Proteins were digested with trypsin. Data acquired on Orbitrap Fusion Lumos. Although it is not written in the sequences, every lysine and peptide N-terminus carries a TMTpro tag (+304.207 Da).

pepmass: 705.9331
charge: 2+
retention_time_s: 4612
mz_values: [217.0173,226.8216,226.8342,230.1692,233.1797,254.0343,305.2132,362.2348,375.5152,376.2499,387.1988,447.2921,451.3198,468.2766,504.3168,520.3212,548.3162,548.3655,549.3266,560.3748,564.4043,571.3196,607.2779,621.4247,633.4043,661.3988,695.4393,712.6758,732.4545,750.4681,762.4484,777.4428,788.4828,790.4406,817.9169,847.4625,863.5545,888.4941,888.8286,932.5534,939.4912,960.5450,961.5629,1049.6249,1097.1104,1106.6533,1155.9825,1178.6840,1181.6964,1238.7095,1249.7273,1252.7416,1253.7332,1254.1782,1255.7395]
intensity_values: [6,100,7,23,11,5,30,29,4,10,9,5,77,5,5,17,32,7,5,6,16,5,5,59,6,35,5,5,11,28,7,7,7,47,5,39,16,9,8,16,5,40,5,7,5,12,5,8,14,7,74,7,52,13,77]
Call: GWLEGIK, secure
Molecular formula: C54[13C]14H109N11[15N]4O16
Precursor mass error: -0.8 ppm
Intensity explained: 48%
Backbone bonds with an ion: 6 of 6
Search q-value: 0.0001
Measured neutral mass: 1409.852 Da
Ion assignments:
cleaved tag: 305.21
b1: 362.23
y1: 451.32
a2: 520.32
b2: 548.32
y2: 564.40
y3: 621.42
a3: 633.40
b3: 661.40
y4-H2O: 732.45
y4: 750.47
a4: 762.45
b4: 790.44
b5: 847.46
y5: 863.55
a6: 932.55
b6: 960.55
y6: 1049.62